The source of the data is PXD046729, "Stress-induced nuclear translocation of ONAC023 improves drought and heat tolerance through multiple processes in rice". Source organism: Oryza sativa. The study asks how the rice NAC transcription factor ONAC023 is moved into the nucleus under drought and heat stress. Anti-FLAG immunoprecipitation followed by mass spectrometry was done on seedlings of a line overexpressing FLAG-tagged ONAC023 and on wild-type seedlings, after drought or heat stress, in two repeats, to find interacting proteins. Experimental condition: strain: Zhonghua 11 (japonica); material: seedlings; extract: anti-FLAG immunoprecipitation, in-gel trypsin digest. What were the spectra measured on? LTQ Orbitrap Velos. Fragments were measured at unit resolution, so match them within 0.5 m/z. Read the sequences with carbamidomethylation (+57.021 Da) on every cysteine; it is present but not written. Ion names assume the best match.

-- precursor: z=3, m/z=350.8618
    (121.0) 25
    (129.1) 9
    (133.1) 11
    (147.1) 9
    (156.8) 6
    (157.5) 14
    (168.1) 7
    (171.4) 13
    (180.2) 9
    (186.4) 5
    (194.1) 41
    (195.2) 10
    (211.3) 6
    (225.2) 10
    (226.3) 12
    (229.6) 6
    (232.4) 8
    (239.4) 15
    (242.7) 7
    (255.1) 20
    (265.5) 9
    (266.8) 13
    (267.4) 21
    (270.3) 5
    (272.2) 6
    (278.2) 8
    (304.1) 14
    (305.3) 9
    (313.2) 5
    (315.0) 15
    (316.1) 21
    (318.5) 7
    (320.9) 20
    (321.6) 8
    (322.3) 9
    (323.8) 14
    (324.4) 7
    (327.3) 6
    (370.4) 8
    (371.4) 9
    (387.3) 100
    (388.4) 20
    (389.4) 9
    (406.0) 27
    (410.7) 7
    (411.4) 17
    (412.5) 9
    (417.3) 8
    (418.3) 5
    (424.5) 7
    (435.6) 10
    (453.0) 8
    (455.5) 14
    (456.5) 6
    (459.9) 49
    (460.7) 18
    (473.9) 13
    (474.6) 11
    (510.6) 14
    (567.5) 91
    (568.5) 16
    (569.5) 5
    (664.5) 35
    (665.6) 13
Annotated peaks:
270.3: y2-H2O
327.3: b3
370.4: y3-NH3
387.3: y3
388.4: y3 isotope
664.5: b5
665.6: b5 isotope
Candidate peptides: {"GVK[Acetyl]K[Acetyl]S[Phospho]VLR": 0.65, "[Acetyl]-GVKK[Acetyl]S[Phospho]VLR": 0.20}
Localization is not certain.
Neutral mass: 1049.564 Da